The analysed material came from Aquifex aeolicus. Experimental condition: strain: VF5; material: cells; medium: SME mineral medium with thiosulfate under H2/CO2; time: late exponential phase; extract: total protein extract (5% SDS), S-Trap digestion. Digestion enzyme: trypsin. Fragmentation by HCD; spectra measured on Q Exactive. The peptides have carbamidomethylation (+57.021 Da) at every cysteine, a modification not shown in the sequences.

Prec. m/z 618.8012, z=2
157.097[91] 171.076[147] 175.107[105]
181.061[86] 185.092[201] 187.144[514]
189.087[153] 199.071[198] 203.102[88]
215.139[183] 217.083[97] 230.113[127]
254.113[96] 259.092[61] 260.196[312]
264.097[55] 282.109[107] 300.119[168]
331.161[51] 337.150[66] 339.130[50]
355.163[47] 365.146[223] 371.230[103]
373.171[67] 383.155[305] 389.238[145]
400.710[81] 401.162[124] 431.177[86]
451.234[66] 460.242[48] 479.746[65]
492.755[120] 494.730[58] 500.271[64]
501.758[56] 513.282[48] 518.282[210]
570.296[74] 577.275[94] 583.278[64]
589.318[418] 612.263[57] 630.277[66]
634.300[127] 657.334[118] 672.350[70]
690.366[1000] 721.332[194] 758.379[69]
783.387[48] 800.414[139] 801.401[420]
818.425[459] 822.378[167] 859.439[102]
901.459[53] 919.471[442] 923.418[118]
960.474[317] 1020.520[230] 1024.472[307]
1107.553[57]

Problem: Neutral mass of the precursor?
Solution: That works out to 1235.588 Da: (m/z − 1.00728) × 2.

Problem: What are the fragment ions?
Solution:
* 175.107 = internal TT-CO
* 185.092 = internal TT-H2O
* 189.087 = a2
* 199.071 = b2-H2O
* 203.102 = internal TT
* 217.083 = b2
* 230.113 = internal TQ
* 259.092 = internal EE
* 260.196 = y2
* 300.119 = b3-H2O
* 331.161 = internal TTQ
* 371.230 = y3-H2O
* 389.238 = y3
* 400.710 = y7-H2O^2
* 401.162 = b4-H2O
* 431.177 = internal TAEE
* 451.234 = y8-H2O^2
* 460.242 = y8^2
* 500.271 = y4-H2O
* 501.758 = y9-H2O^2
* 518.282 = y4
* 589.318 = y5
* 630.277 = b6-H2O
* 672.350 = y6-H2O
* 690.366 = y6
* 800.414 = y7-H2O
* 801.401 = y7-NH3
* 818.425 = y7
* 901.459 = y8-H2O
* 919.471 = y8
* 1020.520 = y9
* 1107.553 = y10

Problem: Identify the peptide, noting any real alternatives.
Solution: {"ESTTQTAEELK": "confident"}

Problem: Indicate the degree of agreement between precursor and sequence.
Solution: Error in ppm: -0.2 (calculated m/z 618.8013).

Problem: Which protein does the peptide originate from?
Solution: Uncharacterized protein aq_1201 (aq_1201, O67257), residues 25 to 35.

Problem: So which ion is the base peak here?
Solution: m/z 690.366 is y6: the last 6 residues (TAEELK), charge 1+.